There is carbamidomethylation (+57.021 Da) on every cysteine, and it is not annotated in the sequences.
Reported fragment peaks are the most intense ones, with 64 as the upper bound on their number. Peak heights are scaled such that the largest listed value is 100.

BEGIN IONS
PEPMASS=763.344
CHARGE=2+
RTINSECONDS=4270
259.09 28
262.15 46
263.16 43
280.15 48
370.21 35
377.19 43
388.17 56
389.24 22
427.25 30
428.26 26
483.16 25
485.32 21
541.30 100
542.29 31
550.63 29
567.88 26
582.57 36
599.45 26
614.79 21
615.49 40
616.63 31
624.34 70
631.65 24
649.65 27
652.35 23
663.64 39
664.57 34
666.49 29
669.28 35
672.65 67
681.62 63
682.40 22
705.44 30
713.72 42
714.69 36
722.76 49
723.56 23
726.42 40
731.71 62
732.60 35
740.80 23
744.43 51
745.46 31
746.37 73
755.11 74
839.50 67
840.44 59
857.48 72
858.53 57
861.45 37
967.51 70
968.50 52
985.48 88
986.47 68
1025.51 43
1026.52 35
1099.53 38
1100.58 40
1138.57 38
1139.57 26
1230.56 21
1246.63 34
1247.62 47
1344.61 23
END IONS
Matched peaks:
ion	m/z
y2 +NF	280.15
y3 +M[Oxidation]	427.25
y4 +N	541.30
y5 +Q	669.28
y8 +KDI	1025.51
y9 +L	1138.57
b2 +EE	259.09
b3 +E	388.17
b6 +LKD	744.43
b7 +I	857.48
b8 +Q	985.48
b9 +N	1099.53
b10 +M[Oxidation]	1246.63
y2-H2O	262.15
y5-NH3	652.35
b4-H2O	483.16
b8-H2O	967.51
y4 iso1	542.29
b6 iso1	745.46
b8-H2O iso1	968.50
b8 iso1	986.47
y8 iso1	1026.52
y9 iso1	1139.57
Candidate: EEELKDIQNM[Oxidation]NF
How sure: 0.99
Close rivals: none found
Modified residues: oxidation on M10; Calculated monoisotopic mass: 1524.6766 Da; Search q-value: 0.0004; Taxon: Homo sapiens; Neutral mass: 1524.673 Da; Peptide ends: one end was not made by the enzyme; Order not shown by the fragments: K5-D6, N11-F12

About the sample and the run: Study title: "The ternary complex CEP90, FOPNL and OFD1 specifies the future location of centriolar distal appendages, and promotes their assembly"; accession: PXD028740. This sample is of Homo sapiens origin. Conditions of this sample: strain: HEK293 Flp-In T-REx; material: centrosome-nucleus complexes; extract: streptavidin pull-down (BioID). Proteins were digested with trypsin. Spectra from Orbitrap Fusion, fragmentation method CID. MS2 resolution: low (0.5 m/z tolerance).